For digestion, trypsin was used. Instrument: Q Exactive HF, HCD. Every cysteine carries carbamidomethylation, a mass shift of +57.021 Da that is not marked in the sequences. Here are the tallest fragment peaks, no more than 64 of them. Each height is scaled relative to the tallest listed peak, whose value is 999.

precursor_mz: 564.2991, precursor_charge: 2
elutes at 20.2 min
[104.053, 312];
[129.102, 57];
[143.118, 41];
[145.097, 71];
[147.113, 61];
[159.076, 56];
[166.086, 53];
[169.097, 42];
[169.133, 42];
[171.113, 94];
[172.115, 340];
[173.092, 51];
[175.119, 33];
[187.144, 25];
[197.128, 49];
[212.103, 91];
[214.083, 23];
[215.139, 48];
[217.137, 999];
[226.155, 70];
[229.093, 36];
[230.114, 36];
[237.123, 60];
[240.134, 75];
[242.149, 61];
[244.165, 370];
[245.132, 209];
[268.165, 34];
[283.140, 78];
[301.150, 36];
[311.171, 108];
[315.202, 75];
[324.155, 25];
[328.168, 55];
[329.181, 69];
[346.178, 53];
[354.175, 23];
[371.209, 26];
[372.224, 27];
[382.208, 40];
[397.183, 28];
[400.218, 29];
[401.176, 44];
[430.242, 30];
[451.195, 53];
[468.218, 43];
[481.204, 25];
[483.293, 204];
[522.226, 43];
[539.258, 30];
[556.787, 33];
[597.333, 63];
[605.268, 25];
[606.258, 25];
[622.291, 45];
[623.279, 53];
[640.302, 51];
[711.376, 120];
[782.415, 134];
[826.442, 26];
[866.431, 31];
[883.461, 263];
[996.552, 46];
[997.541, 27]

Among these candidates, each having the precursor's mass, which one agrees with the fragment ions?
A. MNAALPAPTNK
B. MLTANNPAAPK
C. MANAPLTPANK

MLTANNPAAPK, labeled B. Matched b and y ions per candidate: 2 for A, 12 for B and 2 for C.

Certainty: 0.99
Ions assigned: {"imm M": 104.053, "y1-H2O": 129.102, "internal TA-CO": 145.097, "y1": 147.113, "internal PA": 169.097, "internal TA": 173.092, "internal LT-CO": 187.144, "internal LT-H2O": 197.128, "internal NP": 212.103, "internal LT": 215.139, "a2": 217.137, "y2-H2O": 226.155, "internal NN": 229.093, "internal PAA": 240.134, "y5++": 242.149, "y2": 244.165, "b2": 245.132, "internal NPA": 283.140, "y3": 315.202, "b3-H2O": 328.168, "b3": 346.178, "internal NPAA": 354.175, "internal ANNP": 397.183, "internal LTAN": 400.218, "internal TANN": 401.176, "y5": 483.293, "y6": 597.333, "y7": 711.376, "y8": 782.415, "y9": 883.461, "y10": 996.552}